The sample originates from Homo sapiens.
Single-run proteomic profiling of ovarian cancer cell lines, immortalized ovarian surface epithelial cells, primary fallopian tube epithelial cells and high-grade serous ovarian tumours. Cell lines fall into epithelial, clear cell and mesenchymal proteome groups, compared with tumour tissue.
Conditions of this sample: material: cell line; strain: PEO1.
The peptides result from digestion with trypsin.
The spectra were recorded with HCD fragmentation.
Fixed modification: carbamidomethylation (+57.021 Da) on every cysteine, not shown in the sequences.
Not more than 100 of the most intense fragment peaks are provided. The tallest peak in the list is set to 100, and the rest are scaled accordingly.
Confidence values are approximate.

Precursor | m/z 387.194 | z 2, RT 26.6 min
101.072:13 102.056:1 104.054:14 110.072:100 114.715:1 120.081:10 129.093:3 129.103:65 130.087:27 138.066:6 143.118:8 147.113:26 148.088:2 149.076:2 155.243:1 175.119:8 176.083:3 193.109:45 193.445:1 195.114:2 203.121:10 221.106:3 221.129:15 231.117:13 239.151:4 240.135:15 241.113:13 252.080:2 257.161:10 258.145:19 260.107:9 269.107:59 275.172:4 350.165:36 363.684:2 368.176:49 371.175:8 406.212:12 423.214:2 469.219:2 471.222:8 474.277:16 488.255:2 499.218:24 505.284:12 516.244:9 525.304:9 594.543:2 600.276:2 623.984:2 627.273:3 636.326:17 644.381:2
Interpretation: HMVMQK
Chance of being right: 99%
Modifications: none; Chemical formula: C32H56N10O8S2; Share of listed intensity explained: 74%; Organism: Homo sapiens
Peak assignments: 101.072 (immonium Q); 104.054 (immonium M); 110.072 (immonium H); 129.103 (y1-H2O); 130.087 (y1-NH3); 147.113 (y1); 203.121 (int MV-CO); 231.117 (int MV); 241.113 (a2); 257.161 (y2-H2O); 258.145 (y2-NH3); 260.107 (int MQ); 269.107 (b2); 275.172 (y2); 350.165 (b3-H2O); 368.176 (b3); 406.212 (y3); 471.222 (a4); 488.255 (y4-NH3); 499.218 (b4); 505.284 (y4); 627.273 (b5); 636.326 (y5)